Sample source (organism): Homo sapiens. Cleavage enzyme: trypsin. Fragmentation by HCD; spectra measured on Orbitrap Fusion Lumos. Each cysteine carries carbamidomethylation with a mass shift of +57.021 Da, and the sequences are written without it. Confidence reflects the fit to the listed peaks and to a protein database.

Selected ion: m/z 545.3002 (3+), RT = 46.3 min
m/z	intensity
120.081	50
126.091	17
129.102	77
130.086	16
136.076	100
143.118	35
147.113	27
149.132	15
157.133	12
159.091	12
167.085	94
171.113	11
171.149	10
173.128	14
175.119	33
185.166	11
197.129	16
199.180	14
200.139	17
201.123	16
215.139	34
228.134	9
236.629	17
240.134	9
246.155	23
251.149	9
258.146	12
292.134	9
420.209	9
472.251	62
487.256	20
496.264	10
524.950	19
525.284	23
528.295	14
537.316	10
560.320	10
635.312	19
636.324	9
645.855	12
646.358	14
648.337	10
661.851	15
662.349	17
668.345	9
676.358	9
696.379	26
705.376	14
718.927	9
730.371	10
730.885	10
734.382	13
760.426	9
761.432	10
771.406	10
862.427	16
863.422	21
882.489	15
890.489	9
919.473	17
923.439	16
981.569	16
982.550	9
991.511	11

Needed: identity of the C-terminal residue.
R = arginine.

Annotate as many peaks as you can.
175.119: y1 +R; 246.155: y2 +A; 472.251: y4 +PE; 236.629: y4^2; 635.312: y5 +Y; 734.382: y6 +V; 863.422: y7 +E; 991.511: y8 +K; 496.264: y8^2; 645.855: y11^2 +SLV; 696.379: y12^2 +T; 487.256: y8-H2O^2; 882.489: b8-H2O; 981.569: b9-H2O; 982.550: b9-NH3; 215.139: a2; 136.076: imm. Y; 646.358: y11^2 M+1

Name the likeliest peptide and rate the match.
* ELTSLVKEVYPEAR, 90%

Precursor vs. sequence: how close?
A theoretical m/z of 545.2980 puts the error at +4.0 ppm.